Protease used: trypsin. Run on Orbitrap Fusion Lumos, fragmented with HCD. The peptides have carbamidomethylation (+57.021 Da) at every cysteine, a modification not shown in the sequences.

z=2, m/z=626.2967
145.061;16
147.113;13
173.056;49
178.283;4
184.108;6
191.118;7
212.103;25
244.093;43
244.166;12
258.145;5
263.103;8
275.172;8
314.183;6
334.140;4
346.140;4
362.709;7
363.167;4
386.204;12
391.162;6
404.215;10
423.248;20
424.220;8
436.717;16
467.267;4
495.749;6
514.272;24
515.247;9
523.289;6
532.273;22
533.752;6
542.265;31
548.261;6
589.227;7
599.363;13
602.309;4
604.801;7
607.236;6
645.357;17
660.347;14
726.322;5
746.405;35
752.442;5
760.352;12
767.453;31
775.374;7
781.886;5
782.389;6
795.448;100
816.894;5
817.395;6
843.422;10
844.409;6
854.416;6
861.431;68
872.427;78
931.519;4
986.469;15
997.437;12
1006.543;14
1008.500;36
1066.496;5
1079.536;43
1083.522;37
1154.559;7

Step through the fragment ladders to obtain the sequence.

Precursor m/z 626.2967, charge 2+, neutral mass 1250.579 Da.

y ladder as read from the C-terminus, with water plus a proton (19.018) as the base:
y1 147.113: +128.095 = K
y2 275.172: +128.059 = Q
y3 404.215: +129.043 = E
y4 532.273: +128.058 = Q
y5 645.357: +113.084 = L/I
y6 746.405: +101.048 = T
y7 861.431: +115.026 = D
y8 1008.500: +147.069 = F
y9 1079.536: +71.036 = A
Last y ion to whole peptide (MH+): 172.05 = a gap that may be D + G (this step gives no order)

Start at 1.007 (a proton) and follow the b series from the N-terminus:
b? 173.056: +172.049 = a gap that may be D + G (this step gives no order)
b? 244.093: +71.037 = A
b? 391.162: +147.069 = F
b? 607.236: +216.074 = a gap that may be D + T, or E + S (this step gives no order)

Reading, N- to C-terminus: [172.049 Da]AFDTLQEQK (unresolved stretches are given as masses). L = Leu or Ile.

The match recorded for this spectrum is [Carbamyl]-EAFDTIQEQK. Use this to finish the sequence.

172.049 = [Carbamyl]-E (calculated 172.048)
Its calculated mass is 1250.578 Da, and the precursor gives 1250.579.

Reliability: 0.90
Matched peaks: y7 861.431, b1 173.056, y9 1079.536, b2 244.093, y8 1008.500, y6 746.405, y4 532.273, y5 645.357, a1 145.061, y1 147.113, y3-H2O 386.204, y3 404.215, y7-H2O 843.422, y4-NH3 515.247, y2 275.172, int(FD) 263.103, b5-H2O 589.227, b3 391.162, y8-H2O^2+ 495.749, b5 607.236, y7-NH3 844.409, y2-NH3 258.145, int(AFD) 334.140, a3 363.167